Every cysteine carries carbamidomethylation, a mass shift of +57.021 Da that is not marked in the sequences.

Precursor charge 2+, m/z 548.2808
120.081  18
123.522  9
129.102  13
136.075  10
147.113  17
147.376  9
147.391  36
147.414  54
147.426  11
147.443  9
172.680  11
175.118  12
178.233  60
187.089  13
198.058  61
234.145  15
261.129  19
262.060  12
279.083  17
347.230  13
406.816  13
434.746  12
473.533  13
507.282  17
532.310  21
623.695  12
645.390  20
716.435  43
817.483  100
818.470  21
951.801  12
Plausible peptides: {"MM(ox)TALNALSK": 0.60, "M(ox)MTALNALSK": 0.35}
Positional isomers that this scan does not fully resolve.
Peak labels, assuming the first: y1 (147.113), y2 (234.145), y3 (347.230), y5 (532.310), y6 (645.390), y7 (716.435), y8 (817.483), b2 (279.083), y1-H2O (129.102)

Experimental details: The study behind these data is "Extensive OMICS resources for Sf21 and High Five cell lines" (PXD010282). The study covers Spodoptera frugiperda and Trichoplusia ni. Recorded for this sample: strain: High Five; material: cells; extract: tryptic peptides, high pH reversed-phase prefractionated; method: MaxQuant Andromeda peak list, HCD FTMS. The proteins underwent trypsin digestion. Fragments with a clear isotope pattern were recalculated as singly charged ions.